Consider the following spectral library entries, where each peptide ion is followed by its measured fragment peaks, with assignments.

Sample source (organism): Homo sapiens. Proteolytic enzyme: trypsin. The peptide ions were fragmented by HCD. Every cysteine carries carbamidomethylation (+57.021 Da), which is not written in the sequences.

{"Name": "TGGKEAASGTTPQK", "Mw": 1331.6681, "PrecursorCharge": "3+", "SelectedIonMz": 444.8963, "peakList": [[99.195,64],[99.833,71],[112.087,125],[121.351,59],[129.102,491,"y1-H2O"],[131.081,241,"a2"],[159.076,280,"b2"],[162.017,62],[186.123,92,"GK internal"],[195.628,63],[202.158,65],[207.115,61],[212.681,71],[226.118,134,"PQ internal"],[228.134,73,"y4-H2O^2+"],[242.150,75],[258.642,81],[278.657,83,"y5-H2O^2+"],[285.155,105],[294.160,92],[331.059,63],[352.170,62],[355.348,71],[359.028,535],[359.660,69],[372.223,999,"y3"],[374.462,81],[393.650,85],[436.757,76],[443.222,93],[473.271,242,"y4"],[498.627,115],[526.261,110,"b6-H2O"],[528.534,73],[544.272,294,"b6"],[560.407,82],[574.319,114,"y5"],[615.308,284,"b7"],[631.340,455,"y6"],[678.219,64],[697.743,71],[700.358,81,"y7-H2O"],[718.370,406,"y7"],[719.463,69],[766.941,63],[767.742,75],[801.120,73],[874.120,71],[990.016,84],[993.820,70],[1141.594,78],[1256.979,75]]}
Probability: 99%

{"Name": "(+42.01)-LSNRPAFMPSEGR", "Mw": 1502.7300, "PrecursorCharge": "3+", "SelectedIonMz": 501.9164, "peakList": [[104.053,230,"imm(M)"],[110.070,21],[120.081,279,"imm(F)"],[123.959,19],[128.107,308,"a1"],[144.842,19],[171.112,46],[175.118,68,"y1"],[185.091,24,"PS internal"],[209.719,20],[215.138,46,"a2"],[219.149,35],[223.155,33],[227.999,19],[232.141,109,"y2"],[243.134,22,"b2"],[244.163,22],[272.133,20],[273.138,226,"y5^2+"],[341.187,40,"b6^2+"],[358.180,26],[361.182,24,"y3"],[386.214,556],[414.724,38,"b7^2+"],[441.734,23],[445.760,21],[448.216,185,"y4"],[484.218,20],[513.280,45,"b4"],[527.259,32,"y5-H2O"],[528.246,58,"y5-NH3"],[532.452,20],[545.268,999,"y5"],[591.618,20],[617.236,24],[631.306,86,"y11^2+"],[631.816,47],[653.380,43],[674.827,316,"y12^2+"],[676.307,85,"y6"],[681.370,233,"b6"],[695.836,39],[727.376,31],[732.439,35],[738.341,19],[800.445,132,"a7"],[804.389,28],[828.436,507,"b7"],[831.510,32],[902.554,24],[912.452,19],[915.744,22],[916.047,19],[931.478,85,"a8"],[959.481,119,"b8"],[960.500,41],[991.486,46],[1072.078,20],[1076.297,23],[1103.063,20],[1120.316,20],[1175.371,22],[1386.815,22],[1493.116,33]]}
Probability: 99%

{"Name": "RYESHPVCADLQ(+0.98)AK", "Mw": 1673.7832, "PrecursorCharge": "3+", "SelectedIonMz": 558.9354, "peakList": [[147.113,175,"y1"],[169.133,273,"PV-CO internal"],[173.128,25],[175.119,31],[197.128,117,"PV internal"],[200.139,37,"y2-H2O"],[201.123,42,"y2-NH3"],[218.150,379,"y2"],[225.097,25,"SH internal"],[232.074,30,"CA internal"],[241.081,30],[245.096,31],[272.171,35],[323.158,247],[329.181,30,"y3-H2O"],[337.157,154,"b5^2+"],[347.101,157,"CAD internal"],[347.191,31,"y3"],[357.157,61,"PVC internal"],[385.682,42,"b6^2+"],[413.205,26],[421.218,289,"a3"],[428.536,28],[432.197,32],[435.217,98,"b7^2+"],[449.213,109,"b3"],[457.998,164],[460.276,151,"y4"],[501.749,290,"y9^2+"],[508.252,27,"a4"],[515.233,79,"b8^2+"],[518.232,29,"b4-H2O"],[519.756,38],[524.259,24],[536.244,222,"b4"],[543.222,119,"PVCAD internal"],[550.755,91,"b9^2+"],[551.244,29],[575.300,42,"y5"],[583.736,24],[589.226,77],[608.263,805,"b10^2+"],[616.291,73],[626.274,26],[628.287,33],[643.289,37],[645.312,265,"a5"],[646.324,146],[650.809,41],[655.286,24,"b5-H2O"],[656.292,140,"b11-NH3^2+"],[664.810,122,"b11^2+"],[673.303,999,"b5"],[697.820,29],[729.323,219,"b12^2+"],[764.843,36,"b13^2+"],[795.326,26],[806.368,353,"y7"],[808.393,30],[841.433,33,"a7"],[867.492,41],[869.428,86,"b7"],[905.435,124,"y8"],[1002.492,148,"y9"]]}
Probability: 99%

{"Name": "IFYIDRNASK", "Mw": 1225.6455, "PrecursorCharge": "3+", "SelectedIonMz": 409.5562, "peakList": [[86.097,999,"imm(L/I)"],[91.054,14],[120.081,519,"imm(F)"],[129.102,151,"y1-H2O"],[130.086,92,"y1-NH3"],[132.102,19],[136.075,322,"imm(Y)"],[147.112,147,"y1"],[157.133,16],[175.119,26],[185.128,14],[199.108,19],[199.180,42],[200.139,12],[216.134,29,"y2-H2O"],[227.175,22],[229.001,20],[233.164,275,"a2"],[234.144,79,"y2"],[249.159,126,"YI-CO internal"],[261.159,61,"b2"],[277.154,20,"YI internal"],[283.143,207,"FY-CO internal"],[288.166,19,"y5^2+"],[311.138,70,"FY internal"],[345.680,29,"y6^2+"],[353.187,21],[371.496,31],[377.172,15],[402.221,129,"y7^2+"],[407.717,32],[464.259,31],[474.748,37,"y8-H2O^2+"],[475.242,27,"y8-NH3^2+"],[483.753,516,"y8^2+"],[499.777,84],[544.247,13],[548.281,24,"y9-H2O^2+"],[555.788,13],[556.286,15],[556.820,15],[557.286,395,"y9^2+"],[562.255,19],[575.324,54,"y5"],[657.330,23],[662.324,22],[672.341,27,"y6-H2O"],[673.324,35,"y6-NH3"],[675.339,30],[690.351,165,"y6"],[705.364,34],[733.360,52],[774.276,13],[785.424,29,"y7-H2O"],[786.410,34,"y7-NH3"],[792.396,22],[803.435,215,"y7"],[820.392,79],[838.403,27],[852.433,20],[880.428,30],[949.459,14],[966.499,49,"y8"],[967.464,32]]}
Probability: 99%